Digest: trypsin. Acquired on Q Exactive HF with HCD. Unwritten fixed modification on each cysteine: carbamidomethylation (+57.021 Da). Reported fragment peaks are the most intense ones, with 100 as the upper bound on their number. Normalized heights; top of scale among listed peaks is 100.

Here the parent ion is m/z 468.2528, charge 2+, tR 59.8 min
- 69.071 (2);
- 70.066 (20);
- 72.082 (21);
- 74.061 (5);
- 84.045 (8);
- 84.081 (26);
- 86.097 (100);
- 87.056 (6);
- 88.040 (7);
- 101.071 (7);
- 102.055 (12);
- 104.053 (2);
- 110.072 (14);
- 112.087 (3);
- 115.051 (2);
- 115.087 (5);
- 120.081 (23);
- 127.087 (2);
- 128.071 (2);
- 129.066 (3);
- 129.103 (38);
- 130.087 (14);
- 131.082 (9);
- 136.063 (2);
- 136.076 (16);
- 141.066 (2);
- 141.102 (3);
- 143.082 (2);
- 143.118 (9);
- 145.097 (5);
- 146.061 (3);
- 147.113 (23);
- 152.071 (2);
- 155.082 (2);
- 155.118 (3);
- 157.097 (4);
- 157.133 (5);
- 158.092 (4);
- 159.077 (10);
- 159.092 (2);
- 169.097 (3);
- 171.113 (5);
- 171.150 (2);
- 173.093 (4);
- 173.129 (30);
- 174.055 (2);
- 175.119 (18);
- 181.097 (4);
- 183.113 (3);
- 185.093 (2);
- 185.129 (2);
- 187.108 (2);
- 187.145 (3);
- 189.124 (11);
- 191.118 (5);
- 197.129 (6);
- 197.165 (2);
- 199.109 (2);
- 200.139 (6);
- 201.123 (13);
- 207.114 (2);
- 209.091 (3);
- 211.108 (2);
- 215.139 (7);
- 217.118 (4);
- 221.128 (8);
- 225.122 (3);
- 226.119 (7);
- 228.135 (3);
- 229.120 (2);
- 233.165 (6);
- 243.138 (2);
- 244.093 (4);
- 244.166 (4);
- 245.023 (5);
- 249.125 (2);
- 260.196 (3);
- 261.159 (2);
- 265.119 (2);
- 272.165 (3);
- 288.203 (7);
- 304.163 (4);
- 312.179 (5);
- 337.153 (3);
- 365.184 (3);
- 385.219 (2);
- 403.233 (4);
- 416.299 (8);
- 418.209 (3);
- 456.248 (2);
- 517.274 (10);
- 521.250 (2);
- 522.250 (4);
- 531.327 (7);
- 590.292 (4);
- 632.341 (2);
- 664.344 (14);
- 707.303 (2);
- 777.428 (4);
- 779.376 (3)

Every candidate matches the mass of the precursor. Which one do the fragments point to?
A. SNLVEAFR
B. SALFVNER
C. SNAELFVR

Option: B; peptide: SALFVNER.

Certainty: 99%
What each peak is: 72.082 [V immonium], 84.045 [E-H2O immonium], 86.097 [L/I immonium], 87.056 [N immonium], 102.055 [E immonium], 112.087 [R-NH3 immonium], 120.081 [F immonium], 131.082 [a2], 141.066 [b2-H2O], 158.092 [y1-NH3], 159.077 [b2], 175.119 [y1], 244.166 [a3], 272.165 [b3], 304.163 [y2], 418.209 [y3], 517.274 [y4], 632.341 [b6], 664.344 [y5], 777.428 [y6]